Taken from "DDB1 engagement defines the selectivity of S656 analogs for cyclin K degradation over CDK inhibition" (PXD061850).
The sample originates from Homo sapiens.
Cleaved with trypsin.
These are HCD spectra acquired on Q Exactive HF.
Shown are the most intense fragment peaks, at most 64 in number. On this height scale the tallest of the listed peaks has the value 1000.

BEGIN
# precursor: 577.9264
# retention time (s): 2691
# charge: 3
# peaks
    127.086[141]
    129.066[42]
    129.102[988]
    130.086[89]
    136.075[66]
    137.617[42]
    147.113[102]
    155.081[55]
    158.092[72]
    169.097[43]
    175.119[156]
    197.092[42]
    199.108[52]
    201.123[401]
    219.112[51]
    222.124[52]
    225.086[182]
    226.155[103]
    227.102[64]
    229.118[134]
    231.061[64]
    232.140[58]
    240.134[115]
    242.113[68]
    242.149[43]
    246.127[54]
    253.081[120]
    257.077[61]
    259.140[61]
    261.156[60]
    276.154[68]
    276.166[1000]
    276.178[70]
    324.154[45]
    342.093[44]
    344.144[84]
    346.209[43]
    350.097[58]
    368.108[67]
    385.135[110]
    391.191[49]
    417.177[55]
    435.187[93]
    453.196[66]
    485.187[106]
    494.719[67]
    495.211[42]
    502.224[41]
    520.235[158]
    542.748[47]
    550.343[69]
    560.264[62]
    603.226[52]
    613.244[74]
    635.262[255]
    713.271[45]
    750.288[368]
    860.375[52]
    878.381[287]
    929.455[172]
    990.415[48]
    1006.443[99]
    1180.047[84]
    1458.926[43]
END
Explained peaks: 175.119 (y1) | 276.166 (y2) | 391.191 (y3) | 520.235 (y4) | 635.262 (y5) | 750.288 (y6) | 878.381 (y7) | 1006.443 (y8) | 560.264 (y9²⁺) | 155.081 (b1) | 385.135 (b3) | 613.244 (b5) | 158.092 (y1-NH3) | 259.140 (y2-NH3) | 502.224 (y4-H2O) | 860.375 (y7-H2O) | 494.719 (y8-H2O²⁺) | 495.211 (y8-NH3²⁺) | 253.081 (b2-NH3) | 368.108 (b3-NH3) | 127.086 (a1) | 242.113 (a2) | 201.123 (int DI-CO) | 229.118 (int DI) | 231.061 (int DD) | 242.149 (int LQ) | 344.144 (int DDI)
Sequence: (+26)-QDDIDLQKDDEDTR
Conf.: favoured, 80%